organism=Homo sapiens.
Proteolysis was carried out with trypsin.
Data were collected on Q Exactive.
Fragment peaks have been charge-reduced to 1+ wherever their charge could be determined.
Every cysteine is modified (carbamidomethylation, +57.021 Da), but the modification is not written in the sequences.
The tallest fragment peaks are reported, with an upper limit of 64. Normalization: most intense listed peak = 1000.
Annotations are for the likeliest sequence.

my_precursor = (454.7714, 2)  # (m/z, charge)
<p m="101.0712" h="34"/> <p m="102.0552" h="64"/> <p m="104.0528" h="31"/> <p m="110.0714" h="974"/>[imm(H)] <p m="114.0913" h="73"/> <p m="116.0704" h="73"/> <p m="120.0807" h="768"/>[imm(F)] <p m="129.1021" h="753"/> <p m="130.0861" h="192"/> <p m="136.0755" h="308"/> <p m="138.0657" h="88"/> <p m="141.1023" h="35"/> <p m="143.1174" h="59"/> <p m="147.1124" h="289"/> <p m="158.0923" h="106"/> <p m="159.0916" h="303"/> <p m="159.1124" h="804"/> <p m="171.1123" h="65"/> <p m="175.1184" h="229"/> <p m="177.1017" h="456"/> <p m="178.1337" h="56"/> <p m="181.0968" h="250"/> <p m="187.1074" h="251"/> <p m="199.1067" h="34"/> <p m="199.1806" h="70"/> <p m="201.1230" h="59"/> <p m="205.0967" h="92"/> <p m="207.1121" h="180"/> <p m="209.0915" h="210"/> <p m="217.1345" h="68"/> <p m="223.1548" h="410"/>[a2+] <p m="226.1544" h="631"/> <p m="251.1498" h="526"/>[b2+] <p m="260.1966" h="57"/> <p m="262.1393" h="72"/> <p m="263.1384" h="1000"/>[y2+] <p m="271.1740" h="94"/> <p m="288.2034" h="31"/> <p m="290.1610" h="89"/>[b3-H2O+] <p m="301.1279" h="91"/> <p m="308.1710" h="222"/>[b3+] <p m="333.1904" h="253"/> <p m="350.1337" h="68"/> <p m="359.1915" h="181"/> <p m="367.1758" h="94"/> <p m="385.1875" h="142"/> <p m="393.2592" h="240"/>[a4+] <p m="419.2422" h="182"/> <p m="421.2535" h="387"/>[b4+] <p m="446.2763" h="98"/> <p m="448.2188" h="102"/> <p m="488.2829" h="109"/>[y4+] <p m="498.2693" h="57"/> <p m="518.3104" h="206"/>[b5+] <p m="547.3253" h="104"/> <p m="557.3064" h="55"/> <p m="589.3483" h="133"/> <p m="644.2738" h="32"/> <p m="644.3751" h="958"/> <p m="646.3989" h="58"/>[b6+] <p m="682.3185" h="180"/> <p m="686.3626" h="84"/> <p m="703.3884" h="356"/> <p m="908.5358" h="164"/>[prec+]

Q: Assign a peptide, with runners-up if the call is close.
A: HLGIPKPF
Probability correct: 90%

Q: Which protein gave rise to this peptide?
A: Protein-arginine deiminase type-3 (PADI3, Q9ULW8), residues 596 to 603 (other genes whose proteins hold it: 1).

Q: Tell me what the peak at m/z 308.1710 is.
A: The peak at m/z 308.1710 comes from b3+, that is, the first 3 residues (HLG), charge 1+.

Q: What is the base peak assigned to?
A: You are looking at y2+ at m/z 263.1384, which corresponds to the last 2 residues (PF), charge 1+.